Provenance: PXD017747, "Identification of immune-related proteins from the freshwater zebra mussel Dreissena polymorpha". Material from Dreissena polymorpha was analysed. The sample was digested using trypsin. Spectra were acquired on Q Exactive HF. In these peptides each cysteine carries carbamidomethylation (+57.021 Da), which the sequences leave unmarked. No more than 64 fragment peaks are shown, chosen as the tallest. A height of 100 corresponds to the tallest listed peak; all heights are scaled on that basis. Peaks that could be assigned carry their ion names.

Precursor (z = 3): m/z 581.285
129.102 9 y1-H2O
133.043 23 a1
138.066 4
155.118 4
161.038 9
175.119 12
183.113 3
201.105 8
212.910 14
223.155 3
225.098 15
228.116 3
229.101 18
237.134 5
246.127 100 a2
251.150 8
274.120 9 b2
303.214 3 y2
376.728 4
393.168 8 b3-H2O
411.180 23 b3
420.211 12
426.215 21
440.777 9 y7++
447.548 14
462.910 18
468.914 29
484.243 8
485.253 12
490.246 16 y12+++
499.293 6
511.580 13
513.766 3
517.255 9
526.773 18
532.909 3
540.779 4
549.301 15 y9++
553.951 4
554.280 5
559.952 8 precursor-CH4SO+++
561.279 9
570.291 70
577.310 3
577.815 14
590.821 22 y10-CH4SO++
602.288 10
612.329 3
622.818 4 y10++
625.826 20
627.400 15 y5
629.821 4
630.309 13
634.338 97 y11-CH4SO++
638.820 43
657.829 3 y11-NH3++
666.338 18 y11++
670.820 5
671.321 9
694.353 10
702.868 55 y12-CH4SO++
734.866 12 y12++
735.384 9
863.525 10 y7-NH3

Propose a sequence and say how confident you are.
CLHSM[Oxidation]GCPRPVQRK (near certain)